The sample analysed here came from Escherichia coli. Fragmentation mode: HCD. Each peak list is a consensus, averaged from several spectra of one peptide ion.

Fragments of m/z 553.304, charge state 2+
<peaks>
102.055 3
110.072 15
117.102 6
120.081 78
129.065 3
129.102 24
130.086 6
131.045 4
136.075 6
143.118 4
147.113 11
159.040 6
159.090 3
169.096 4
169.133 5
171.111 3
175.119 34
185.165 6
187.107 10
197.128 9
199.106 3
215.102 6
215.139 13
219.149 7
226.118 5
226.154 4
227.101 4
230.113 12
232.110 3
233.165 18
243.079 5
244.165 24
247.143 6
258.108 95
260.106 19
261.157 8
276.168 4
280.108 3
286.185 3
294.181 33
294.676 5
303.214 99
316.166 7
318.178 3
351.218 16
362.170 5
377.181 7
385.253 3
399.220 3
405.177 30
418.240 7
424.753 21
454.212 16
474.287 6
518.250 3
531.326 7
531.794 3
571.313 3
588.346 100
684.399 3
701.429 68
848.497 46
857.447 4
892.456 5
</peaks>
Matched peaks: y1 +R 175.119, y2 +K 303.214, y3 +D 418.240, y4 +L 531.326, y5 +G 588.346, y5(2+) 294.676, y6 +L 701.429, y6(2+) 351.218, y7 +F 848.497, y7(2+) 424.753, y8(2+) +V 474.287, b1 +[Carbamyl]-D 159.040, b2 +V 258.108, b3 +F 405.177, y2-NH3 286.185, y5-NH3 571.313, y6-NH3 684.399, a1 131.045, a2 230.113, a3 377.181, internal LG-CO 143.118, internal LG 171.111, internal VF-CO 219.149, internal FL-CO 233.165, internal VF 247.143, internal FL 261.157, internal FLG 318.178, internal LGLD 399.220, imm(F) 120.081
Likeliest peptide: [Carbamyl]-DVFLGLDKR
P(correct): 0.99
Alternatives: none
Modifications: carbamylation on the N-terminus; Elemental formula: C49H80N14O15; Monoisotopic mass: 1104.5928 Da; Intensity explained: 71%; Protein match: Alanine--tRNA ligase (alaS, P00957); Location: 49-57; Residues whose order the peaks leave open: none